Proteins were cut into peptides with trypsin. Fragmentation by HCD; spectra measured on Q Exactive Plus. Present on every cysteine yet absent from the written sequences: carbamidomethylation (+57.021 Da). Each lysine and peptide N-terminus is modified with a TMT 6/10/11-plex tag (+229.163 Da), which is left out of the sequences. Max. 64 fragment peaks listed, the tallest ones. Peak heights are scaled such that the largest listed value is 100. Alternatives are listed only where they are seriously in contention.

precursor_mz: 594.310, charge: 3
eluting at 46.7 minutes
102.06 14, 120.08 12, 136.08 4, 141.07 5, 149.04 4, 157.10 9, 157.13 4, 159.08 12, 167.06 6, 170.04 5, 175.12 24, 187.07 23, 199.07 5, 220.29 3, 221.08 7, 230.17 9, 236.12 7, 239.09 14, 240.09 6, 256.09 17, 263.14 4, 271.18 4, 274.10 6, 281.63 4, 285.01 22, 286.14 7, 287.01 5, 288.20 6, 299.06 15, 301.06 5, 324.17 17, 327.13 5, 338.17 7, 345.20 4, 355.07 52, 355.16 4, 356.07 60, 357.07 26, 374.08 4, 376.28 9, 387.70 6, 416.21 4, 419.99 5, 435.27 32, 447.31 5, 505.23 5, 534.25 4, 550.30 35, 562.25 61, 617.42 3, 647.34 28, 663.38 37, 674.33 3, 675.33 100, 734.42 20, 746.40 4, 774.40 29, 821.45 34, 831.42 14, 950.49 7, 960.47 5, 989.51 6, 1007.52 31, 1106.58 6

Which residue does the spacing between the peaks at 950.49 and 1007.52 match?
Measured gap 57.03 versus residue mass 57.02: a match to glycine (G).

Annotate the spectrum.
y(1)+ +R at 175.12, y(2)+ +I at 288.20, y(3)+ +F at 435.27, y(4)+ +D at 550.30, y(5)+ +I at 663.38, y(6)+ +A at 734.42, y(7)+ +S at 821.45, y(8)+ +E at 950.49, y(9)+ +G at 1007.52, y(10)+ +V at 1106.58, b(1)+ +D at 345.20, b(2)+ +C at 505.23, b(3)+ +G at 562.25, b(4)+ +I at 675.33, b(5)+ +V at 774.40, b(6)+ +G at 831.42, b(7)+ +E at 960.47, y(2)-NH3+ at 271.18, y(9)-H2O+ at 989.51, a(3)+ at 534.25, a(4)+ at 647.34, a(5)+ at 746.40, int(SA-H2O) at 141.07, int(VG) at 157.10, int(SA) at 159.08, int(GE) at 187.07, int(GES-H2O) at 256.09, int(GES) at 274.10, int(VGE) at 286.14, Imm-E at 102.06, Imm-F at 120.08, tag ion at 230.17

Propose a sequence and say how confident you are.
* DCGIVGESAIDFIR: confident